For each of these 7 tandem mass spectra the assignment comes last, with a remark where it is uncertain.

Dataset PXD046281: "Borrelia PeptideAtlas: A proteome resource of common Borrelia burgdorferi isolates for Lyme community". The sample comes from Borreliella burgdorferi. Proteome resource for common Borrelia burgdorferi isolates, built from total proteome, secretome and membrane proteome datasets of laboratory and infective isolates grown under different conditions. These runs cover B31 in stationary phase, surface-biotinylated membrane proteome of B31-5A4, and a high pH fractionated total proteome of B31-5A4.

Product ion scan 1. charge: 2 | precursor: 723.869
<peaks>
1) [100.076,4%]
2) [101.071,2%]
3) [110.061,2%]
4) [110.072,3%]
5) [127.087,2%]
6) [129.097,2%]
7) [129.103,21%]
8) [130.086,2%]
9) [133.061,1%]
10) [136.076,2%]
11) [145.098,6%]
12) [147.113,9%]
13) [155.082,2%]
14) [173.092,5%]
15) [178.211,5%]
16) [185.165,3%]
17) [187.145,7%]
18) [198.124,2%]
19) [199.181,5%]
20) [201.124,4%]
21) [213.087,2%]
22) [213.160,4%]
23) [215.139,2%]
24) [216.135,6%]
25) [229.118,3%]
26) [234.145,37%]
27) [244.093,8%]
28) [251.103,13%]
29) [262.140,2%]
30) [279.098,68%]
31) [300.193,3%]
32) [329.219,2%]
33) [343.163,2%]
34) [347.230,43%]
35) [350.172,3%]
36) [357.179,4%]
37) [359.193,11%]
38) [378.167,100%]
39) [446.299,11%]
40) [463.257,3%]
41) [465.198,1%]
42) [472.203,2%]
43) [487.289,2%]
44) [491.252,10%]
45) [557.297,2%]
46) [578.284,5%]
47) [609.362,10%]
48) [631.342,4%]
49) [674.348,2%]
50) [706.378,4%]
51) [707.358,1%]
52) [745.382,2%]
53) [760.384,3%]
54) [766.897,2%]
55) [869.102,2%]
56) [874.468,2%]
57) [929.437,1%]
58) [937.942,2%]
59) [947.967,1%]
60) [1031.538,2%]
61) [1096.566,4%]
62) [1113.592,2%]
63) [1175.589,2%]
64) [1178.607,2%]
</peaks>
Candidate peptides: unassigned
Measured neutral mass: 1445.723 Da

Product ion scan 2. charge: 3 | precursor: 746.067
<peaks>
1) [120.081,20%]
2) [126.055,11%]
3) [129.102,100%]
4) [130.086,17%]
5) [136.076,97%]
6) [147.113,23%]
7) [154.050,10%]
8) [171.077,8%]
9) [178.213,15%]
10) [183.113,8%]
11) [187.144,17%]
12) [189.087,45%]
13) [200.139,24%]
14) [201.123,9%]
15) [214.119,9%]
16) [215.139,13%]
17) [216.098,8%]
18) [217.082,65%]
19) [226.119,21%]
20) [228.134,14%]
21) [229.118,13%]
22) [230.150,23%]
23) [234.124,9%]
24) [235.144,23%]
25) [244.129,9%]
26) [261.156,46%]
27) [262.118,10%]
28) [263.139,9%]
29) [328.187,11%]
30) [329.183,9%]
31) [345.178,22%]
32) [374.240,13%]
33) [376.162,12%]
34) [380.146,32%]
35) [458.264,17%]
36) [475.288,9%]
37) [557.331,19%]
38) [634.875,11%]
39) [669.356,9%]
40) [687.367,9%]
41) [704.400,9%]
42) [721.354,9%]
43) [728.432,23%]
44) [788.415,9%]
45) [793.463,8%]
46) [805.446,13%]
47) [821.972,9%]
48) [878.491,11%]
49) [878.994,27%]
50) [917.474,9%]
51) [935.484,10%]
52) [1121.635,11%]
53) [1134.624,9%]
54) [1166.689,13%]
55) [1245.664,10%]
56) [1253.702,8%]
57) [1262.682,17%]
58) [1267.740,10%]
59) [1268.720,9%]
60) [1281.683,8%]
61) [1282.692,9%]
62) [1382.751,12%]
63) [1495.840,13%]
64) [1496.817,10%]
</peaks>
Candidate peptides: not identified
Measured neutral mass: 2235.179 Da

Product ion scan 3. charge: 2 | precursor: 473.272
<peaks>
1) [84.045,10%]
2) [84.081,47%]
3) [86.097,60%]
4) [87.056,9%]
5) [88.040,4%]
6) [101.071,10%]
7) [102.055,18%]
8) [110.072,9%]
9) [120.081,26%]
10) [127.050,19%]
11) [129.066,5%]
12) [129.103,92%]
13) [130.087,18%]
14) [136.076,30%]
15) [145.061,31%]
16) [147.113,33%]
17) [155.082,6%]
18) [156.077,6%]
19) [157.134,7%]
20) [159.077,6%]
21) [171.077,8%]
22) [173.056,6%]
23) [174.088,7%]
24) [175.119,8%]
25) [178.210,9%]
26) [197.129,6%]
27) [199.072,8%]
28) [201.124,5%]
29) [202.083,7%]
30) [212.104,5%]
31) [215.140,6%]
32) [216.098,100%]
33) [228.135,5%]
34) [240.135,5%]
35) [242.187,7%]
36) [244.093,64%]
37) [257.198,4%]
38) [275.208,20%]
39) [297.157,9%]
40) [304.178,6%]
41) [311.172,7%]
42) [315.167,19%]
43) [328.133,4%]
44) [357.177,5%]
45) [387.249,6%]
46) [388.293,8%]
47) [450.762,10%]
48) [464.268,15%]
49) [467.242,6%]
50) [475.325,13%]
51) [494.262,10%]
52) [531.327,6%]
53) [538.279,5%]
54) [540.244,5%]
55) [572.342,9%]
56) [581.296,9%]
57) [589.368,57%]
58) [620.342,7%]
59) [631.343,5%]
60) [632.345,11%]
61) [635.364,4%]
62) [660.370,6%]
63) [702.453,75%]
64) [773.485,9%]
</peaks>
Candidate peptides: {"(ac)-NSILSNKK": "99%"}
Backbone bonds with an ion: 4 of 7; Measured neutral mass: 944.529 Da
Interpreted peaks:
  84.08 immonium K-NH3
  86.10 immonium L/I
  87.06 immonium N
  129.07 a1
  129.10 y1-H2O
  130.09 y1-NH3
  147.11 y1
  174.09 int(SN-CO)
  201.12 int(SI)
  202.08 int(SN)
  216.10 a2
  244.09 b2
  257.20 y2-H2O
  275.21 y2
  297.16 int(LSN-H2O)
  315.17 int(LSN)
  357.18 b3
  464.27 precursor-H2O 2+
  572.34 y5-NH3
  589.37 y5
  702.45 y6

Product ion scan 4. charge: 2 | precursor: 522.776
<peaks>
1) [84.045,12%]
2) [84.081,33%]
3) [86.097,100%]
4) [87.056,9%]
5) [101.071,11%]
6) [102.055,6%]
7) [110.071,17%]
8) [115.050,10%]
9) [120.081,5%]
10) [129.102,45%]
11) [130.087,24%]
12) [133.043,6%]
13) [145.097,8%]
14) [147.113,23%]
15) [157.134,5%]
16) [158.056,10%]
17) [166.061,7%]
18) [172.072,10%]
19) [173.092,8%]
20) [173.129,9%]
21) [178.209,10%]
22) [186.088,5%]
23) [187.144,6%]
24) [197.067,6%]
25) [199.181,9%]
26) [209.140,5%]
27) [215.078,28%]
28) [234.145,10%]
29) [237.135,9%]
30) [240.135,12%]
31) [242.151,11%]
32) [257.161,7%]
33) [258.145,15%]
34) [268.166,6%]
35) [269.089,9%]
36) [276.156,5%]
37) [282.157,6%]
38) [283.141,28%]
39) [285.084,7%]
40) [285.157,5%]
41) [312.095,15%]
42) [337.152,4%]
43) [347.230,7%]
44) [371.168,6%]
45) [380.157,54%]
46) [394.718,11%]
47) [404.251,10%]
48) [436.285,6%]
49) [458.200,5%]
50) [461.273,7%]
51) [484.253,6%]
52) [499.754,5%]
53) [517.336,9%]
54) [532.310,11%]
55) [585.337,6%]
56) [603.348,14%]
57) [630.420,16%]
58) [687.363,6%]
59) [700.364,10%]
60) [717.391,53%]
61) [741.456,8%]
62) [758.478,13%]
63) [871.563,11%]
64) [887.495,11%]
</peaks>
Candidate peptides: {"(ac)-NGINAANLSK with an M+1 precursor": "45%", "(ac)-N(deam)GINAANLSK": "40%"}
Either deamidation, or the instrument picked a heavier isotope.
Measured neutral mass: 1043.537 Da (M+1 peak)
Interpreted peaks under the best match:
  84.08 immonium K-NH3
  86.10 immonium L/I
  87.06 immonium N
  129.10 y1-H2O
  130.09 y1-NH3
  147.11 y1
  186.09 a2
  234.15 y2
  258.15 y5-NH3 2+
  285.16 int(GIN)
  347.23 y3
  371.17 int(NAAN)
  461.27 y4
  532.31 y5
  585.34 y6-H2O
  603.35 y6
  700.36 y7-NH3
  717.39 y7
  887.50 y9

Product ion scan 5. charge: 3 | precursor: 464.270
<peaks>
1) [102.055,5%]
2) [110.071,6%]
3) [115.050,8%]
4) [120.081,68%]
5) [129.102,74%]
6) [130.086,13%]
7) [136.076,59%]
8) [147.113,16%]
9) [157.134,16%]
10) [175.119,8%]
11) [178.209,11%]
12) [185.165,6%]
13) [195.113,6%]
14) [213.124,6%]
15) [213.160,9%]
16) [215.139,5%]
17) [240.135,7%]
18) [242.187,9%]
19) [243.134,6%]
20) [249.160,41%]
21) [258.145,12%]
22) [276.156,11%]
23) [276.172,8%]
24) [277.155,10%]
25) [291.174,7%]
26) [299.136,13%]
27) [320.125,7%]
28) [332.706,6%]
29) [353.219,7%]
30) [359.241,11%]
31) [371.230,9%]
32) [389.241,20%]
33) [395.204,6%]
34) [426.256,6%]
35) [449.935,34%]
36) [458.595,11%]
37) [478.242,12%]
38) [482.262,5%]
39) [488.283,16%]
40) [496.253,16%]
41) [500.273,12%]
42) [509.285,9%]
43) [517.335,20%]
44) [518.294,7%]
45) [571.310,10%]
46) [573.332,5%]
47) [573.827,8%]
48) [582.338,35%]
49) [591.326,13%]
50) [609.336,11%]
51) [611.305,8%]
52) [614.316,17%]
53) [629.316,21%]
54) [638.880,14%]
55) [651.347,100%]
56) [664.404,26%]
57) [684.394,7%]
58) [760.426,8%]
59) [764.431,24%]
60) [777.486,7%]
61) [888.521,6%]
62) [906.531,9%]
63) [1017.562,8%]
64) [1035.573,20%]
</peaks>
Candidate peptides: {"(ac)-ALKEEIFKIEK with an M+1 precursor": "90%"}
Backbone bonds with an ion: 10 of 10; Measured neutral mass: 1389.788 Da (M+1 peak)
Interpreted peaks:
  102.06 immonium E
  120.08 immonium F
  129.10 y1-H2O
  130.09 y1-NH3
  147.11 y1
  258.15 y2-H2O
  276.16 y2
  332.71 y5 2+
  371.23 y3-H2O
  389.24 y3
  426.26 y10 3+
  500.27 int(LKEE)
  509.29 y8-H2O 2+
  517.34 y4
  518.29 y8 2+
  573.33 y9-H2O 2+
  573.83 y9-NH3 2+
  582.34 y9 2+
  638.88 y10 2+
  664.40 y5
  777.49 y6
  888.52 y7-H2O
  906.53 y7
  1017.56 y8-H2O
  1035.57 y8

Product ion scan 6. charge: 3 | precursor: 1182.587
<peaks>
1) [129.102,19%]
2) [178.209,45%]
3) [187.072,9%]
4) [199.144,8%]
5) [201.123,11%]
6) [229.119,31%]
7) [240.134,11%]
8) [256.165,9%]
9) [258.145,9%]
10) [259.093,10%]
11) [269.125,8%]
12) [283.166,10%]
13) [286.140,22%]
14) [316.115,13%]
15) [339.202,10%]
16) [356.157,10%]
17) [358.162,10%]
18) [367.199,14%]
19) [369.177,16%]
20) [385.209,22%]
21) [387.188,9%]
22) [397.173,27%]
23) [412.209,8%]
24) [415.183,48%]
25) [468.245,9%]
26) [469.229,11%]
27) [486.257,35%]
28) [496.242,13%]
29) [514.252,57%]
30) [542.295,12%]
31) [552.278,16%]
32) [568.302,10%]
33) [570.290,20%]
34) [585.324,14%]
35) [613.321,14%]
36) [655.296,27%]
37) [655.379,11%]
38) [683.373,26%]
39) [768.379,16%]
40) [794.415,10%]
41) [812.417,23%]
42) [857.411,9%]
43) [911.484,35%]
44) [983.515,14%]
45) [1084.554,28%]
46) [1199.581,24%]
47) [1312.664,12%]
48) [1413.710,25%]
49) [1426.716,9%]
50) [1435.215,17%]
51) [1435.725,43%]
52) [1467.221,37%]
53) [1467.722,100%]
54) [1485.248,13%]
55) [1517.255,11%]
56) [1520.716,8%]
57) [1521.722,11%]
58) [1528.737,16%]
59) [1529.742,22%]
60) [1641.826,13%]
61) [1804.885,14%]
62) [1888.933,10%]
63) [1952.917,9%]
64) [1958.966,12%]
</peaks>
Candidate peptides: no confident match
Measured neutral mass: 3544.739 Da

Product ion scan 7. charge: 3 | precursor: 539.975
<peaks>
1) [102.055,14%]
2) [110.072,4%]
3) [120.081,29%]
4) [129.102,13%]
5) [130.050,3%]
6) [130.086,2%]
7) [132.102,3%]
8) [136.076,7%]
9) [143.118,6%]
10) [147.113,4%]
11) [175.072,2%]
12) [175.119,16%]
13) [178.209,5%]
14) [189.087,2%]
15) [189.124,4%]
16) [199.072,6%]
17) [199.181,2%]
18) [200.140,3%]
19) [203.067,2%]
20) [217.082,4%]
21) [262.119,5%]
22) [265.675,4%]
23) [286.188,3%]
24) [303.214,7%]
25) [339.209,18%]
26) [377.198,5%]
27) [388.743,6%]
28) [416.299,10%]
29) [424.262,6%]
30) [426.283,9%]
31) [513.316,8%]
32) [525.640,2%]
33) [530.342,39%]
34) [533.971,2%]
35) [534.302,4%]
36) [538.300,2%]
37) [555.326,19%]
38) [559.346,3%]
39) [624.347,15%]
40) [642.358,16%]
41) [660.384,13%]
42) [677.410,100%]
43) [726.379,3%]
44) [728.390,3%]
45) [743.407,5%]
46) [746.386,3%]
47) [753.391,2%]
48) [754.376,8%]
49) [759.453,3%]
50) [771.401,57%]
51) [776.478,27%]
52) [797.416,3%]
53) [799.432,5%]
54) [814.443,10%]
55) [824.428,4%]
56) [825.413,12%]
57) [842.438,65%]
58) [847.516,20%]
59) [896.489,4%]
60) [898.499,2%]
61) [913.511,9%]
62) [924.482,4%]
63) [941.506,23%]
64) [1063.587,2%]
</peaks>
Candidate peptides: {"(ac)-RLIESEAVFNIKR with an M+1 precursor": "99%"}
Backbone bonds with an ion: 8 of 12; Measured neutral mass: 1616.903 Da (M+1 peak)
Interpreted peaks:
  102.06 immonium E
  120.08 immonium F
  175.12 y1
  189.09 int(ES-CO)
  199.07 int(ES-H2O)
  200.14 y3-NH3 2+
  217.08 int(ES)
  262.12 int(FN)
  265.68 y4 2+
  286.19 y2-NH3
  303.21 y2
  339.21 y5 2+
  388.74 y6 2+
  416.30 y3
  424.26 y7 2+
  513.32 y4-NH3
  530.34 y4
  533.97 precursor-NH3 3+
  534.30 precursor-NH3 3+ M+1
  660.38 y5-NH3
  677.41 y5
  759.45 y6-NH3
  776.48 y6
  847.52 y7
  1063.59 y9